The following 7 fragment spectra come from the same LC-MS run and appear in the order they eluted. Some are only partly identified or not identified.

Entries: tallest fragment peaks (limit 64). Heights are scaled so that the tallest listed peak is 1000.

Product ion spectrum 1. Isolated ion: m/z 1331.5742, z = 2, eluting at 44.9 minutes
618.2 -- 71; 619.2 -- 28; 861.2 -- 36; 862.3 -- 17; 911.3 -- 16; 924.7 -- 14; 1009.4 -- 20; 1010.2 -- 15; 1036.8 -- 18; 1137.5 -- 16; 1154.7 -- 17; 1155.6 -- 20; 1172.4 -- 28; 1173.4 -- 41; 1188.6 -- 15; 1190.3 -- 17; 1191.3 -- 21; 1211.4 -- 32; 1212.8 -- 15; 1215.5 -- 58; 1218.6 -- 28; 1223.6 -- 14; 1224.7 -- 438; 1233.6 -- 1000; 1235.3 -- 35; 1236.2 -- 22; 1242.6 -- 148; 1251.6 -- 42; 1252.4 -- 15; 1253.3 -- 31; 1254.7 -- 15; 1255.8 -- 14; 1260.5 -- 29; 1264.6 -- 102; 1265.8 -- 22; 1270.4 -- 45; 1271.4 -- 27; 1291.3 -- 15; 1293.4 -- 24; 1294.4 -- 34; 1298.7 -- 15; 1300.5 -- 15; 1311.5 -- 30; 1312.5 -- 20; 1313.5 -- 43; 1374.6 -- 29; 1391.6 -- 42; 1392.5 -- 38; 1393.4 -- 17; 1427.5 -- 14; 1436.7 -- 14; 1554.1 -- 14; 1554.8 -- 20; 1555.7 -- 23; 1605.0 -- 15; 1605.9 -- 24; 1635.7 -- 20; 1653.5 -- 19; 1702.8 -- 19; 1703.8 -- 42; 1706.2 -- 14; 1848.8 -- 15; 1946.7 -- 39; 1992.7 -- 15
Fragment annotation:
618.2	b3
619.2	b3 13C
861.2	b6-H3PO4
862.3	b6-H3PO4 13C
911.3	y9-H3PO4
1009.4	y9
1010.2	y9 13C
1172.4	b9-H3PO4
1235.3	y11
1236.2	y11 13C
1242.6	a9
1253.3	b9-NH3
1270.4	b9
1271.4	b9 13C
1293.4	y12-H3PO4
1374.6	y12-NH3
1391.6	y12
1392.5	y12 13C
1554.8	b12-H3PO4
1555.7	b12-H3PO4 13C
Potential peptides:
* [TMT6plex]-SWDSSS[Phospho]PVDRPEPEAAS[Phospho]PTTR via the M+1 peak (confidence 0.45)
* [TMT6plex]-SWDS[Phospho]SSPVDRPEPEAAS[Phospho]PTTR via the M+1 peak (confidence 0.15)
* [TMT6plex]-SWDSS[Phospho]SPVDRPEPEAAS[Phospho]PTTR via the M+1 peak (confidence 0.10)
* [TMT6plex]-SWDSSS[Phospho]PVDRPEPEAASPTT[Phospho]R via the M+1 peak (confidence 0.05)
Too few site-determining ions to place the modification firmly.

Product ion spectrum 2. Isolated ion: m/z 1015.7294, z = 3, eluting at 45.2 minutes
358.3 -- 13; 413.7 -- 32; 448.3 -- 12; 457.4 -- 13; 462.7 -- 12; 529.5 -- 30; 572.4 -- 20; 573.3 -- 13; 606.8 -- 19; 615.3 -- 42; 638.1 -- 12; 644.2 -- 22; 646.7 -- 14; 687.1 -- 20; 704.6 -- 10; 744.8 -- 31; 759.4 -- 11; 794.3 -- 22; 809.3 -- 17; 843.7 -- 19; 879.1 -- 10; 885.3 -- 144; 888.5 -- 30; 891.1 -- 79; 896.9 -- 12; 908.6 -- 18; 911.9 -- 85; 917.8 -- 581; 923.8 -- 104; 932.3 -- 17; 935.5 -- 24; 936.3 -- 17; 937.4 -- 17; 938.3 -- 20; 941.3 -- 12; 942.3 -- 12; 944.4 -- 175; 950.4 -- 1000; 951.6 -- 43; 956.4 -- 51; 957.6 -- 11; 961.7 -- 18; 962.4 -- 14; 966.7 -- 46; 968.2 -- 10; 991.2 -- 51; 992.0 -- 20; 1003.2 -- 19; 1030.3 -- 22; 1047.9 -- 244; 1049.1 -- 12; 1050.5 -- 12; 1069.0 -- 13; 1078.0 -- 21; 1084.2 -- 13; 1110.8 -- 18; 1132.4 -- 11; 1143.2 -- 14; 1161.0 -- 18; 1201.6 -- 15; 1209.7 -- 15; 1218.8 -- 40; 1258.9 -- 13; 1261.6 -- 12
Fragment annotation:
413.7	b3-H3PO4(2+)
529.5	y4
644.2	y5
744.8	b7(2+)
885.3	y14-H2O(2+)
888.5	y7
1030.3	b12-H3PO4(2+)
Potential peptides:
* [TMT6plex]-RK[TMT6plex]T[Phospho]S[Phospho]S[Phospho]DDES[Phospho]EEDEDDLLQR (confidence 0.80)

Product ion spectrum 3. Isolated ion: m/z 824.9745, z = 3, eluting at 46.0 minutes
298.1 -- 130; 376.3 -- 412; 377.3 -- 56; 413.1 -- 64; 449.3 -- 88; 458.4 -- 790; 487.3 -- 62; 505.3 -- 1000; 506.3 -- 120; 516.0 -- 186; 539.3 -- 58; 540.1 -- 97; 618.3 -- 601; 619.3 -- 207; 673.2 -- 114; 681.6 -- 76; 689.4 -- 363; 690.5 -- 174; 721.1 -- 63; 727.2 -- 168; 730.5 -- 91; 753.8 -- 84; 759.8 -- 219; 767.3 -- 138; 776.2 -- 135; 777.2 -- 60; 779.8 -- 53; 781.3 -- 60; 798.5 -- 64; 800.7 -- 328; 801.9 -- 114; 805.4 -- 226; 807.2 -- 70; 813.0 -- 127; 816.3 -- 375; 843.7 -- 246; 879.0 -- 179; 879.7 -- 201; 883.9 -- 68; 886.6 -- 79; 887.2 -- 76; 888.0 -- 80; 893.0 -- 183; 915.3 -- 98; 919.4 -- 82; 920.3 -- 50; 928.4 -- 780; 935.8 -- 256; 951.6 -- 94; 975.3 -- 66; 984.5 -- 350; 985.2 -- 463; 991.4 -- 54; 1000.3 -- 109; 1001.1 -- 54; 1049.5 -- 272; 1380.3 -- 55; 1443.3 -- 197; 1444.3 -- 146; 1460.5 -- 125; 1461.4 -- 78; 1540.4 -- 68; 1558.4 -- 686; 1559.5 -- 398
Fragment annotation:
376.3	y1
377.3	y1 13C
458.4	y6(2+)
487.3	y2-H2O
505.3	y2
506.3	y2 13C
516.0	y7(2+)
618.3	y3
619.3	y3 13C
673.2	b9-H3PO4(2+)
689.4	y4
690.5	y4 13C
843.7	b12-H3PO4(2+)
879.7	b13-H3PO4(2+)
883.9	b12-H2O(2+)
893.0	b12(2+)
919.4	b13-H2O(2+)
928.4	b13(2+)
935.8	b14-H3PO4(2+)
985.2	b14(2+)
1000.3	b6-H2O or b15-H3PO4(2+)
1049.5	b15(2+)
1443.3	b9
1444.3	b9 13C
1460.5	b10-H3PO4
1461.4	b10-H3PO4 13C
1540.4	b10-H2O
1558.4	b10
1559.5	b10 13C
Potential peptides:
* [TMT6plex]-TAS[Phospho]S[Phospho]S[Phospho]DS[Phospho]EEDPEALEK[TMT6plex] (confidence 0.45)
* [TMT6plex]-T[Phospho]AS[Phospho]S[Phospho]SDS[Phospho]EEDPEALEK[TMT6plex] (confidence 0.20)
* [TMT6plex]-T[Phospho]AS[Phospho]SS[Phospho]DS[Phospho]EEDPEALEK[TMT6plex] (confidence 0.15)
* [TMT6plex]-T[Phospho]ASS[Phospho]S[Phospho]DS[Phospho]EEDPEALEK[TMT6plex] (confidence 0.15)
Too few site-determining ions to place the modification firmly.
From protein: Protein KRI1 homolog (KRI1, Q8N9T8); Location: 91-106; Species: Homo sapiens

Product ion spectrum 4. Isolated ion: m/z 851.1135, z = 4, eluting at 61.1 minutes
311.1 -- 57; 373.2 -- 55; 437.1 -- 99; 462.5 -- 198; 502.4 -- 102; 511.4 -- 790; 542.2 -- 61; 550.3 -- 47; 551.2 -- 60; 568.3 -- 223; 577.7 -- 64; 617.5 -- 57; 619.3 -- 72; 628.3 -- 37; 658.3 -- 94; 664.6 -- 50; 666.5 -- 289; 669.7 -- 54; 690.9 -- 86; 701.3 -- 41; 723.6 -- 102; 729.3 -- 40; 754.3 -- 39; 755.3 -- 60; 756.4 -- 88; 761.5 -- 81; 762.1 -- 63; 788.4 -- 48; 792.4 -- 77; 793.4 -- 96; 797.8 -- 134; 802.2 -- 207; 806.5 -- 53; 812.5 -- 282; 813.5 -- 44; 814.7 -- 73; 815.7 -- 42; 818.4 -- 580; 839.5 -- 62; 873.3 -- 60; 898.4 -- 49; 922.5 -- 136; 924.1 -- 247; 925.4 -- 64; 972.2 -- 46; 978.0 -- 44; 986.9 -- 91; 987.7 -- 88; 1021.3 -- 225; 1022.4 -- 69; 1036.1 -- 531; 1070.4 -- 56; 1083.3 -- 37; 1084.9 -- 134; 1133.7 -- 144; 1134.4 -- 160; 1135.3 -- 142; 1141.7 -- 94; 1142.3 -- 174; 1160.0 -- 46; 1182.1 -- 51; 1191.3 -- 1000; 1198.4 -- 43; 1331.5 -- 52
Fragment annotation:
437.1	b6(2+) or b7-H3PO4(2+)
462.5	y8(2+) or y9-H3PO4(2+)
511.4	y9(2+)
542.2	b8(2+)
550.3	b4-H3PO4
568.3	y10(2+)
577.7	b9(2+)
628.3	b10(2+)
666.5	y12(2+)
669.7	b11-H3PO4(2+)
729.3	y7-H3PO4
873.3	b6
922.5	b15-H3PO4(2+)
924.1	y8
986.9	b16-H3PO4(2+)
1021.3	y9
1022.4	y9 13C
1036.1	b16(2+)
1083.3	b8
1084.9	b18-H3PO4(2+) or b17(2+)
1134.4	b18(2+)
1142.3	b19-H3PO4(2+)
1160.0	y20(2+)
1191.3	b19(2+)
Potential peptides:
* [TMT6plex]-HGGS[Phospho]PQPLATT[Phospho]PLS[Phospho]QEPVNPPSEAS[Phospho]PTR (confidence 0.30)
* [TMT6plex]-HGGS[Phospho]PQPLAT[Phospho]T[Phospho]PLSQEPVNPPSEAS[Phospho]PTR (confidence 0.25)
* [TMT6plex]-HGGS[Phospho]PQPLAT[Phospho]TPLS[Phospho]QEPVNPPSEAS[Phospho]PTR (confidence 0.20)
* [TMT6plex]-HGGSPQPLAT[Phospho]T[Phospho]PLS[Phospho]QEPVNPPSEAS[Phospho]PTR (confidence 0.05)
Too few site-determining ions to place the modification firmly.
From protein: Serine/arginine repetitive matrix protein 2 (SRRM2, Q9UQ35); Location: 374-401; Species: Homo sapiens

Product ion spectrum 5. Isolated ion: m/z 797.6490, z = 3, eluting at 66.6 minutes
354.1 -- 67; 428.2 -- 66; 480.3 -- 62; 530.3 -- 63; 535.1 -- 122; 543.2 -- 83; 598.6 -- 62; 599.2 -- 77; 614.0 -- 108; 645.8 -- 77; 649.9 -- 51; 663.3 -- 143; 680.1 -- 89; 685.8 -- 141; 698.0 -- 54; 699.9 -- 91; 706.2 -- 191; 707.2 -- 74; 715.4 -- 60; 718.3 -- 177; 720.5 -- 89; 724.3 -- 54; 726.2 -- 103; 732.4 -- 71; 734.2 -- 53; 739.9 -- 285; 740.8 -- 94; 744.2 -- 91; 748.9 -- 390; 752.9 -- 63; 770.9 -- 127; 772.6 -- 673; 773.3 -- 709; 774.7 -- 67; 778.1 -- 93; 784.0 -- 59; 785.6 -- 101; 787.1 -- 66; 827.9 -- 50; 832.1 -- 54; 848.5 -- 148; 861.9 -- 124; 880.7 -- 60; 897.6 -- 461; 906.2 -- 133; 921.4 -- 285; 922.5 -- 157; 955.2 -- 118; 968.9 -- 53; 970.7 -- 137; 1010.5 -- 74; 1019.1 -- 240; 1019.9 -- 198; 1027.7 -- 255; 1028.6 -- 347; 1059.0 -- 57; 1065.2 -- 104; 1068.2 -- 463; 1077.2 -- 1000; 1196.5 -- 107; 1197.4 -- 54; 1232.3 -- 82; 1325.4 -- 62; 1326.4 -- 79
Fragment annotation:
354.1	y3
428.2	b2
543.2	b3
663.3	b9(2+)
698.0	b10-H3PO4(2+)
706.2	b4
707.2	b4 13C
784.0	y7
848.5	b13-H3PO4(2+)
861.9	b12(2+)
897.6	b13(2+)
906.2	b14-H3PO4(2+)
921.4	b6
922.5	b6 13C
955.2	b14(2+)
970.7	b15-H3PO4(2+)
1010.5	b15-H2O(2+)
1019.1	b15(2+)
1027.7	b16-H3PO4(2+)
1068.2	b16-H2O(2+) or b7
1077.2	b16(2+)
1196.5	b8
1197.4	b8 13C
1325.4	b9
Potential peptides:
* [TMT6plex]-VVDYSQFQES[Phospho]DDADEDYG (confidence 0.90)
Modifications: a TMT 6/10/11-plex tag on the N-terminus and phosphorylation on S10; Share of listed intensity explained: 46%; From protein: Nuclear ubiquitous casein and cyclin-dependent kinase substrate 1 (NUCKS1, Q9H1E3); Location: 10-27; Species: Homo sapiens; Specificity: one end was not made by the enzyme

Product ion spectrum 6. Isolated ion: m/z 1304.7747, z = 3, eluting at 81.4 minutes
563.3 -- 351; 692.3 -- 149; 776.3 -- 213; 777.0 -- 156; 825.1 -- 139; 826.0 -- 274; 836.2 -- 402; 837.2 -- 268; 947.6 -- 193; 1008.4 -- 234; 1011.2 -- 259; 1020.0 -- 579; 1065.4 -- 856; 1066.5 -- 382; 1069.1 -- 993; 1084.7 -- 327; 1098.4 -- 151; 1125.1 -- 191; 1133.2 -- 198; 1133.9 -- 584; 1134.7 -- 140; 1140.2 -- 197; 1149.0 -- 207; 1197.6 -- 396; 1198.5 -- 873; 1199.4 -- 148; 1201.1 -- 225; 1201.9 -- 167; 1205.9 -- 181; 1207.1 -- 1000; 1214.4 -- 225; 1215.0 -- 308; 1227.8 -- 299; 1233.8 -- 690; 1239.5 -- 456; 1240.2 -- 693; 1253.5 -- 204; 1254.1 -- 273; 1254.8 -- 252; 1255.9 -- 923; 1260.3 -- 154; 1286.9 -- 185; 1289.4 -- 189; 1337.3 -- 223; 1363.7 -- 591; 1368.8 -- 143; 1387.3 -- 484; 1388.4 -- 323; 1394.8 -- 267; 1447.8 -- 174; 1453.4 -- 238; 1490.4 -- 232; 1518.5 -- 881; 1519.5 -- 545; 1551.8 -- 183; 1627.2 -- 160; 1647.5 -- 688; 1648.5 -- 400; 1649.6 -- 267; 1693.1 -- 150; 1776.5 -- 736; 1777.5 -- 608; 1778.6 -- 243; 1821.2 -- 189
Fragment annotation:
563.3	y4
692.3	y5
776.3	y16-H3PO4(2+)
825.1	y16(2+)
836.2	y7
837.2	y7 13C
947.6	y18(2+)
1008.4	y9
1020.0	y21-H3PO4(2+)
1065.4	y10
1066.5	y10 13C
1069.1	y21(2+)
1125.1	b7 or y22-NH3(2+)
1133.9	y22(2+)
1149.0	y23-H3PO4(2+)
1197.6	y23(2+)
1214.4	y24-H3PO4(2+)
1240.2	b8
1253.5	y12
1289.4	b9-H3PO4
1337.3	y25(2+)
1387.3	b9
1388.4	b9 13C
1394.8	y26(2+)
1453.4	b24(2+)
1490.4	a10 or b26-H3PO4(2+)
1518.5	b10 or b27-H3PO4(2+)
1647.5	b11
1648.5	b11 13C
1776.5	b12
1777.5	b12 13C
Potential peptides:
* [TMT6plex]-S[Phospho]DDTS[Phospho]DDDFMEEGGEEDGGS[Phospho]DGMGGDGSEFLQR (confidence 0.45)
* [TMT6plex]-S[Phospho]DDT[Phospho]SDDDFMEEGGEEDGGS[Phospho]DGMGGDGSEFLQR (confidence 0.25)
* [TMT6plex]-SDDT[Phospho]S[Phospho]DDDFMEEGGEEDGGS[Phospho]DGMGGDGSEFLQR (confidence 0.15)
Too few site-determining ions to place the modification firmly.
From protein: Protein HEXIM1 (HEXIM1, O94992); Location: 233-265; Species: Homo sapiens

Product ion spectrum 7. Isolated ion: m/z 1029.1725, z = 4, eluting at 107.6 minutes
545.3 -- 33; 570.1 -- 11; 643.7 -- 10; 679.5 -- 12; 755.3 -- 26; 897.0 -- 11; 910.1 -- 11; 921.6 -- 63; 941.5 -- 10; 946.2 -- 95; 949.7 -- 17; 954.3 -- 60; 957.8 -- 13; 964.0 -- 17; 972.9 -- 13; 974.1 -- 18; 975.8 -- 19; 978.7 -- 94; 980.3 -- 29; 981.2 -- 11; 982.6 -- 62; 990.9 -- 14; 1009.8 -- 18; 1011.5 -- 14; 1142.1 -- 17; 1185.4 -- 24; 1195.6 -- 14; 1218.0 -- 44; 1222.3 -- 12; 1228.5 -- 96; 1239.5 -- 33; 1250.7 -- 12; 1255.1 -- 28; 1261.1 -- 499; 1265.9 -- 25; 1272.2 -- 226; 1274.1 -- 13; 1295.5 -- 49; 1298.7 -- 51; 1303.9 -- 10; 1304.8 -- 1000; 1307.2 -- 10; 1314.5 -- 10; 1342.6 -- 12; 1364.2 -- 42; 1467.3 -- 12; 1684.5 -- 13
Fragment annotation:
545.3	b3
755.3	b5
1185.4	b31-H3PO4(3+)
1218.0	b31(3+)
1228.5	b32-H3PO4(3+)
1261.1	b32(3+)
1265.9	y23-H3PO4(2+)
1272.2	b33-H3PO4(3+)
1304.8	b33(3+)
1364.2	b22(2+)
Potential peptides:
* [TMT6plex]-SLDPLGSEEEAEAS[Phospho]EDDS[Phospho]LHLLGGGGRDS[Phospho]EEEMLA (confidence 0.35)
* [TMT6plex]-SLDPLGS[Phospho]EEEAEAS[Phospho]EDDS[Phospho]LHLLGGGGRDSEEEMLA (confidence 0.15)
* [TMT6plex]-SLDPLGS[Phospho]EEEAEAS[Phospho]EDDSLHLLGGGGRDS[Phospho]EEEMLA (confidence 0.10)
* [TMT6plex]-SLDPLGS[Phospho]EEEAEASEDDS[Phospho]LHLLGGGGRDS[Phospho]EEEMLA (confidence 0.10)
Too few site-determining ions to place the modification firmly.

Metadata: organism=Homo sapiens. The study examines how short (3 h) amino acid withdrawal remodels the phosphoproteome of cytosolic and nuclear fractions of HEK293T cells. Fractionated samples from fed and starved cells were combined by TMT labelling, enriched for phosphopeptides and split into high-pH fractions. Nuclear/cytosolic fractionation; LysC/trypsin digestion, TMT labelling and pooling, Fe-NTA phosphopeptide enrichment, high-pH reversed-phase fractionation (6 fractions); nanoLC on Accucore150 C18, Orbitrap Fusion Lumos, SPS-MS3 TMT. The proteins were cleaved with trypsin. Instrument = Orbitrap Fusion Lumos; fragmentation = CID. Fragments were measured at unit resolution, so match them within 0.5 m/z.